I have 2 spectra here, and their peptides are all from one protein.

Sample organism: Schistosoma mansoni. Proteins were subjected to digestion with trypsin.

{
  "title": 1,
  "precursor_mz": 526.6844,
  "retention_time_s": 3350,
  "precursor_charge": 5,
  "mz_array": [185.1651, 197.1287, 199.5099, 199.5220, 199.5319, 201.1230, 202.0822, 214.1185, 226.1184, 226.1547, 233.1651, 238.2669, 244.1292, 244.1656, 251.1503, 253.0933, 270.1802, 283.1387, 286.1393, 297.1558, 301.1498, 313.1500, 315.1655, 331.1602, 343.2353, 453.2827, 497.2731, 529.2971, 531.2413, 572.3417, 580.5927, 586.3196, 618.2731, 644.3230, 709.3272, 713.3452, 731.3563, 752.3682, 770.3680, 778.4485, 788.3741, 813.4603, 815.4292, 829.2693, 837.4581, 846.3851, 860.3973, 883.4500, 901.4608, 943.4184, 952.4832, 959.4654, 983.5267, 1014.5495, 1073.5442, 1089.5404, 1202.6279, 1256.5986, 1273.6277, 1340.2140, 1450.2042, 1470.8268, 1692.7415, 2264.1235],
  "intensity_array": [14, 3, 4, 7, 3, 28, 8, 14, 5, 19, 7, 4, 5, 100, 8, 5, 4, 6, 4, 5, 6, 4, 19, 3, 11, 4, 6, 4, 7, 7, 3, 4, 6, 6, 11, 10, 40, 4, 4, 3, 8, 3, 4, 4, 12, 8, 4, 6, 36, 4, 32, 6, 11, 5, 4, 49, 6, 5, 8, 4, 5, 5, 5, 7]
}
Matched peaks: 244.17: y2 +PK, 343.24: y3 +V, 572.34: y5 +TQ, 837.46: y8 +AGH, 952.48: y9 +D, 1089.54: y10 +H, 1202.63: y11 +I, 201.12: b2 +LS, 644.32: b6, 731.36: b7 +S, 901.46: b9 +LG, 1014.55: b10 +L, 226.15: y2-H2O, 453.28: y4-H2O, 497.27: b5-H2O, 713.35: b7-H2O, 883.45: b9-H2O, 197.13: int VP, 202.08: int NS, 214.12: int VN, 244.13: int DK, 251.15: int IH, 253.09: int HD, 270.18: int GLV, 283.14: int VNS-H2O, 301.15: int VNS, 313.15: int SDK-H2O, 315.17: int DKA, 331.16: int SDK
Best match: LSDKAESLGLVNSIIHDAGHTQVPK [good, 95%]

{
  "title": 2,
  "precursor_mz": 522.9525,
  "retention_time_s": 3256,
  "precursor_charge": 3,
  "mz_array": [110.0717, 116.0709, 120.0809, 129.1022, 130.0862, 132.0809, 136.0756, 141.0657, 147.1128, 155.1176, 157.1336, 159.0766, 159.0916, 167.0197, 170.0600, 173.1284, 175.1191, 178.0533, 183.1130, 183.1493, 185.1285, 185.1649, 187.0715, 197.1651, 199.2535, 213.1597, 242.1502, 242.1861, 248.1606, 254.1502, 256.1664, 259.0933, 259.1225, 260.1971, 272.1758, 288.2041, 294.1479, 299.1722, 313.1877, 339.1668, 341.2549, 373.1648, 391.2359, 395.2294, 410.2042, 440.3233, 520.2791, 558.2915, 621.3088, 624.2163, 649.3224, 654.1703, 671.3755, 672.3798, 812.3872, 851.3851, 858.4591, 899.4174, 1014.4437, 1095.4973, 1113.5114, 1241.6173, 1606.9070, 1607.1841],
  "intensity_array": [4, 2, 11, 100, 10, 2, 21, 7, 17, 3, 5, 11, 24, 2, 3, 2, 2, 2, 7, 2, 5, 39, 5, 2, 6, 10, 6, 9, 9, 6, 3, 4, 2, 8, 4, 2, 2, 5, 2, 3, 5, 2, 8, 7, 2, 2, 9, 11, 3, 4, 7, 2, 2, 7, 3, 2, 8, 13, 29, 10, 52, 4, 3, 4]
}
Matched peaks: 147.11: y1 +K, 260.20: y2 +L, 391.24: y3 +M, 520.28: y4 +E, 649.32: y5 +E, 812.39: y6 +Y, 899.42: y7 +S, 1014.44: y8 +D, 1113.51: y9 +V, 1241.62: y10 +K, 621.31: y10^2, 213.16: b2 +IV, 129.10: y1-H2O, 130.09: y1-NH3, 242.19: y2-H2O, 1095.50: y9-H2O, 185.16: a2, 259.09: int EE, 341.25: int VLK, 440.32: int VLKV, 136.08: imm Y
Best match: IVLKVDSYEEMLK [firm, 99%]

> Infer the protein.
peptidyl-tRNA hydrolase (G4VFP2).

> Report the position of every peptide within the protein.
IVLKVDSYEEMLK (97-109), LSDKAESLGLVNSIIHDAGHTQVPK (110-134).

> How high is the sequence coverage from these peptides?
38 of 161 residues; coverage 24%.